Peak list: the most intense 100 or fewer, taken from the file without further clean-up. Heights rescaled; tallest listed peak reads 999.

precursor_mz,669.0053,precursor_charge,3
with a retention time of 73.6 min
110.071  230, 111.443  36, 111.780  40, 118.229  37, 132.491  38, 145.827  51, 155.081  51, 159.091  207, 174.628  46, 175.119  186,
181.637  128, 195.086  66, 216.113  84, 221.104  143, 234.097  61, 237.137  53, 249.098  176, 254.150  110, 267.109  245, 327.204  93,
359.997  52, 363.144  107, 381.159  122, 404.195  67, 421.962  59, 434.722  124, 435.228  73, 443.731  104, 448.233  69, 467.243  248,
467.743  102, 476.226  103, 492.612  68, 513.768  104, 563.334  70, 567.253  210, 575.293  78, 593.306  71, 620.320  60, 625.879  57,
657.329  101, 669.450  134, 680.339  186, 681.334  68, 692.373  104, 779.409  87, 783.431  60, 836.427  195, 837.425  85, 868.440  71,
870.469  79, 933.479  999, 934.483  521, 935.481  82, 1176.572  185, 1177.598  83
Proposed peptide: EHNLVVHGWPGVIYNDR [almost certain, 99%]
Molecular formula: C91H133N27O25
Calculated monoisotopic mass: 2003.9966 Da
Precursor mass error: -1.3 ppm
Matched intensity: 73%
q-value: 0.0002
Measured neutral mass: 2003.994 Da
Order not shown by the fragments: E1-H2, N3-V5, Y14-D16
Identified fragments:
| m/z | ion |
|---|---|
| 110.071 | immonium H |
| 155.081 | internal PG |
| 159.091 | immonium W |
| 175.119 | y1 |
| 249.098 | b2-H2O |
| 254.150 | internal PGV |
| 267.109 | b2 |
| 327.204 | internal NLV |
| 363.144 | b3-H2O |
| 434.722 | b8-H2O^2+ |
| 435.228 | b8-H2O^2+ M+1 |
| 443.731 | b8^2+ |
| 467.243 | y8^2+ |
| 467.743 | y8^2+ M+1 |
| 476.226 | b4-H2O |
| 567.253 | y4 |
| 575.293 | b5-H2O |
| 593.306 | b5 |
| 657.329 | y11^2+ |
| 680.339 | y5 |
| 692.373 | b6 |
| 779.409 | y6 |
| 836.427 | y7 |
| 837.425 | y7 M+1 |
| 868.440 | b8-H2O |
| 933.479 | y8 |
| 934.483 | y8 M+1 |
| 935.481 | y8 M+2 |
| 1176.572 | y10 |

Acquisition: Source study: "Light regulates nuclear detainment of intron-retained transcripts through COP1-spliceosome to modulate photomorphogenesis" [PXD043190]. Sample source (organism): Arabidopsis thaliana. Experimental condition: genotype: DCS3 overexpression (HA tag); treatment: immunoprecipitation bait DCS3 (HA tag). Protease: trypsin. Instrument: Orbitrap Fusion, HCD.